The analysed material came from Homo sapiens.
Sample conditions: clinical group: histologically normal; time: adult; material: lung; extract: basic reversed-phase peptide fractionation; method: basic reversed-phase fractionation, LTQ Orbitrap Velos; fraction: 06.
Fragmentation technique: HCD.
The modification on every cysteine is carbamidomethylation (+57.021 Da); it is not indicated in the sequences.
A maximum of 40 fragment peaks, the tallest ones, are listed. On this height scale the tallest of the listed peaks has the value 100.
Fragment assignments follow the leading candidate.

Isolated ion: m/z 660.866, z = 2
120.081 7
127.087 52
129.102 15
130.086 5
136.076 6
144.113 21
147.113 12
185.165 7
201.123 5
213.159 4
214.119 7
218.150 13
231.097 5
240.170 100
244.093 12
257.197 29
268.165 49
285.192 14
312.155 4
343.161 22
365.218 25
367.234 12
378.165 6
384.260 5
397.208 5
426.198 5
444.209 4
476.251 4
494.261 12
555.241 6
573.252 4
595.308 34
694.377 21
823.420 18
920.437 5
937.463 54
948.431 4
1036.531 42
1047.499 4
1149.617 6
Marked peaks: {"147.113": "y1 +K", "218.150": "y2 +A", "365.218": "y3 +F", "494.261": "y4 +E", "595.308": "y5 +T", "694.377": "y6 +V", "823.420": "y7 +E", "937.463": "y8 +N", "1036.531": "y9 +V", "1149.617": "y10 +L", "285.192": "b2 +[Carbamyl]-KL", "384.260": "b3 +V", "129.102": "y1-H2O", "130.086": "y1-NH3", "201.123": "y2-NH3", "476.251": "y4-H2O", "920.437": "y8-NH3", "268.165": "b2-NH3", "367.234": "b3-NH3", "144.113": "a1", "257.197": "a2", "185.165": "int. LV-CO", "213.159": "int. LV", "214.119": "int. VN", "231.097": "int. TE", "244.093": "int. NE", "343.161": "int. VNE", "378.165": "int. TEF", "444.209": "int. NEVT", "120.081": "imm F"}
ID: [Carbamyl]-KLVNEVTEFAK
P(correct): 0.99
Mods: carbamylation on the N-terminus
Share of listed intensity explained: 71%
Bonds covered: 10 of 10
Protein match: Albumin (ALB, P02768)
Residues: 65-75
Organism: Homo sapiens
Residues whose order the peaks leave open: none